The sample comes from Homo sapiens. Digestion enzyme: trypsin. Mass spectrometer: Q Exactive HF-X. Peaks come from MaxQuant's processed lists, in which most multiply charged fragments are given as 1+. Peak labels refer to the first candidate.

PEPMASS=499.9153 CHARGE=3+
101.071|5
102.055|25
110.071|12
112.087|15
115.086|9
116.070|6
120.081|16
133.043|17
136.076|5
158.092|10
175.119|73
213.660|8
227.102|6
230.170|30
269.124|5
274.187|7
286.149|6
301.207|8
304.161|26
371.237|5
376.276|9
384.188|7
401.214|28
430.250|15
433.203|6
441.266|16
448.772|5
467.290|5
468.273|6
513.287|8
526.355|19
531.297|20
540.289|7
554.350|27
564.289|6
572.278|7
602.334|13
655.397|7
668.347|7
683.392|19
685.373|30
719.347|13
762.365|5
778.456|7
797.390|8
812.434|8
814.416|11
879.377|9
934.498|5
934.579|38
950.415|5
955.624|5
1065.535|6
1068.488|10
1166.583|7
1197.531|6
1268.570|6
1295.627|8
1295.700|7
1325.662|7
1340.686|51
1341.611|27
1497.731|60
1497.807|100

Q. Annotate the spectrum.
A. 175.12 is y1 | 304.16 is y2 | 433.20 is y3 | 1068.49 is y8 | 1197.53 is y9 | 301.21 is b1 | 430.25 is b2 | 531.30 is b3 | 602.33 is b4 | 762.37 is b5 | 1065.54 is b7 | 158.09 is y1-17 | 286.15 is y2-18 | 572.28 is y4-17 | 719.35 is y5-17 | 879.38 is y6-17 | 950.42 is y7-17 | 513.29 is b3-18 | 1497.73 is p | 102.06 is imm E | 112.09 is imm R-17 | 120.08 is imm F | 133.04 is imm C(cam) | 230.17 is intact tag

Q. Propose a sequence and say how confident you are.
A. (+229.16)-AETAC(+57.02)FREER
Assignment confidence: high, 99%